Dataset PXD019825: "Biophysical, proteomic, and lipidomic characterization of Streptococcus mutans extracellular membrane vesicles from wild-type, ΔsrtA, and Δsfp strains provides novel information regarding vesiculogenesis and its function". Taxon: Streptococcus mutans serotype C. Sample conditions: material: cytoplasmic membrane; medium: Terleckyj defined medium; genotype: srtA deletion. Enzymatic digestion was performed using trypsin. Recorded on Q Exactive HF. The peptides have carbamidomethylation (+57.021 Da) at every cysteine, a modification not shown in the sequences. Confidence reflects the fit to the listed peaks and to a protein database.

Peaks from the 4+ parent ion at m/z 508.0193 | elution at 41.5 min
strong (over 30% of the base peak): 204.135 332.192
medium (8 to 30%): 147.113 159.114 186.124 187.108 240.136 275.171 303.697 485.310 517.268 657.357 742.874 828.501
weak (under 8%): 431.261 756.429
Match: SGLKVGDVQKIEDDNVGAGK - good
Modifications: none; Monoisotopic mass: 2028.0487 Da; Precursor error: -0.3 ppm; Bond coverage: 9 of 19; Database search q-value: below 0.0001; Organism: Streptococcus mutans
Fragment matches:
332.192 y4
204.135 y2
275.171 y3
657.357 b7
186.124 y2-H2O
187.108 y2-NH3
742.874 b14++
240.136 b3-H2O
485.310 b5
147.113 y1
431.261 y5
756.429 b8